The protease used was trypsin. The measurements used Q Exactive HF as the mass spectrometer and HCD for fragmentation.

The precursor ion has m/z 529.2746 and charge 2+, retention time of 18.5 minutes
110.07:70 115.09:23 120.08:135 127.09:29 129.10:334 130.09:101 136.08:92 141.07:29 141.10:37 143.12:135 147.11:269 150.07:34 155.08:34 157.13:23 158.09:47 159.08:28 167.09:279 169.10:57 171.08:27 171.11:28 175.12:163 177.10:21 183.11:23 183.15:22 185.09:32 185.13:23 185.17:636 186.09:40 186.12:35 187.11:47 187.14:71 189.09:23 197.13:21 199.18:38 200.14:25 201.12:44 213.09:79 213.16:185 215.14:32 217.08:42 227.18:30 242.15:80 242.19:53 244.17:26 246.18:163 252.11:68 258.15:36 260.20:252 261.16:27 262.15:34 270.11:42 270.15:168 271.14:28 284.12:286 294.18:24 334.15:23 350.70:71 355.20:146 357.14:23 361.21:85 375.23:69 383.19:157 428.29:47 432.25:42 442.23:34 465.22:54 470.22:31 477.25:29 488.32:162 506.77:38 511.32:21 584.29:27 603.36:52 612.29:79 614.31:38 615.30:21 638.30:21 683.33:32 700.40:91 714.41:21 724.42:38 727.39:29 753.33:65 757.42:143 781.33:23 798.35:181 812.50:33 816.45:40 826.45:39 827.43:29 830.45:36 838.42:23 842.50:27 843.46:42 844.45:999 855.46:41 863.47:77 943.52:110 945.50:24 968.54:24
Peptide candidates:
* [Carbamidomethyl]-HGVNFADLK - toss-up
* H[Carbamidomethyl]GVNFADLK - toss-up
The site of the modification is ambiguous.
Observed mass: 1056.535 Da
Assigned peaks under the best match:
y1-18	129.10
a1	167.09
y1	147.11
y2	260.20
b7	798.35
Imm-F	120.08
y1-17	130.09
b5	612.29
y8	863.47
Imm-H	110.07
b2	252.11
b4	465.22
y2-18	242.19
b6	683.33
a5	584.29
b7-17	781.33